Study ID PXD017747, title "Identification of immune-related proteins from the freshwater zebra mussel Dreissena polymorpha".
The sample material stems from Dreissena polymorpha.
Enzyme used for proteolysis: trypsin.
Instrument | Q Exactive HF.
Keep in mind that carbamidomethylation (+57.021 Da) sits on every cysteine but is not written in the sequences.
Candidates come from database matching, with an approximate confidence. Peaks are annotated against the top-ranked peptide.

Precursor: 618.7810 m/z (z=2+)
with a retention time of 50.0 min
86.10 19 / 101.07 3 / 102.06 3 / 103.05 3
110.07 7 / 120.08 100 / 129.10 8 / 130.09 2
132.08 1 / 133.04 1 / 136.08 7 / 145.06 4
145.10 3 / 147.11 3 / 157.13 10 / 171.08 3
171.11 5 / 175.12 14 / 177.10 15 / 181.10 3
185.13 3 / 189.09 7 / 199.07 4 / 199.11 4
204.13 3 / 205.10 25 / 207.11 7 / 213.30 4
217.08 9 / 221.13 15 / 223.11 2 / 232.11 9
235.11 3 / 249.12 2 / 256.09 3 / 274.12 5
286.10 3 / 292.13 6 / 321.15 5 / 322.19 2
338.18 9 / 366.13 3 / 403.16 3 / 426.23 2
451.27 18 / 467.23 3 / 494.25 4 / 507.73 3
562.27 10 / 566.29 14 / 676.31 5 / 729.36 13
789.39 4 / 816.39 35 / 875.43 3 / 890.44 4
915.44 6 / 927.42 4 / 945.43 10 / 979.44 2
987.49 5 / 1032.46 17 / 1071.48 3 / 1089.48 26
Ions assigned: 175.12 is y1 +R, 338.18 is y2 +Y, 451.27 is y3 +I, 566.29 is y4 +D, 729.36 is y5 +Y, 816.39 is y6 +S, 945.43 is y7 +E, 1032.46 is y8 +S, 1089.48 is y9 +G, 205.10 is b2 +FG, 292.13 is b3 +S, 321.15 is y2-NH3, 927.42 is y7-H2O, 507.73 is y8-H2O++, 1071.48 is y9-H2O, 274.12 is b3-H2O, 403.16 is b4-H2O, 177.10 is a2, 145.06 is GS internal, 189.09 is SE-CO internal, 199.07 is SE-H2O internal, 217.08 is SE internal, 366.13 is SYD internal, 86.10 is L/I immonium, 102.06 is E immonium, 120.08 is F immonium, 136.08 is Y immonium
ID: FGSESYDIYR - confident
Precursor error: +1.3 ppm
Intensity explained: 70%
From protein: Uncharacterized protein (DPMN_149689, A0A9D4FD58)
Position in protein: 420-429
Organism: Dreissena polymorpha
Measured neutral mass: 1235.547 Da